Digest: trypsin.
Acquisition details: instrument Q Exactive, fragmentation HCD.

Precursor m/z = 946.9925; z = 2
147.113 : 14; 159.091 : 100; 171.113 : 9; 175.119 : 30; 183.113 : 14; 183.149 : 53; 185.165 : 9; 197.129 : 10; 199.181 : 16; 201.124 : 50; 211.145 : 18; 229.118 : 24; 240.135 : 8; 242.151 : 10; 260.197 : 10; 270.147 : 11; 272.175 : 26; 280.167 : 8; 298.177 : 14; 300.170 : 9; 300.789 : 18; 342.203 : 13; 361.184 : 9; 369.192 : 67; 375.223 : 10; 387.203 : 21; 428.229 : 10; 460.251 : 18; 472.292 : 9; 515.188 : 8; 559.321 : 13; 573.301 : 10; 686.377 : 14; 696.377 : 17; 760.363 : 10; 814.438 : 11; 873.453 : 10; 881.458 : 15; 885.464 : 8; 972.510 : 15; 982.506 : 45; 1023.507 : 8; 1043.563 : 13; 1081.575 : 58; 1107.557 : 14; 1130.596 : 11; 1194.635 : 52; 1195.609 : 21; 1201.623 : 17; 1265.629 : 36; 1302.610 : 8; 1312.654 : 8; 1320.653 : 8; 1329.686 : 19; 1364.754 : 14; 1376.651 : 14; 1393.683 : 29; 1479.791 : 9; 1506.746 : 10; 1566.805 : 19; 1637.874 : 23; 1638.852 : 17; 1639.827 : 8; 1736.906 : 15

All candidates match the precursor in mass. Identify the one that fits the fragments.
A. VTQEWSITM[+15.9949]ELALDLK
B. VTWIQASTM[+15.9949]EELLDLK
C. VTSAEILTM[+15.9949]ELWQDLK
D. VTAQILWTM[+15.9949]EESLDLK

B, namely VTWIQASTM[+15.9949]EELLDLK. Count of matched b and y ions: 4 for A, 9 for B, 4 for C and 4 for D.

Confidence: 99%
Marked peaks: [(147.11, "y(1)"), (159.09, "imm W"), (183.11, "b(2)-H2O"), (201.12, "b(2)"), (260.20, "y(2)"), (342.20, "internal-LLD"), (369.19, "b(3)-H2O"), (375.22, "y(3)"), (387.20, "b(3)"), (428.23, "internal-WIQ"), (1043.56, "y(9)-CH4SO"), (1107.56, "y(9)"), (1130.60, "y(10)-CH4SO"), (1201.62, "y(11)-CH4SO"), (1265.63, "y(11)"), (1329.69, "y(12)-CH4SO"), (1376.65, "y(12)-NH3"), (1393.68, "y(12)"), (1506.75, "y(13)")]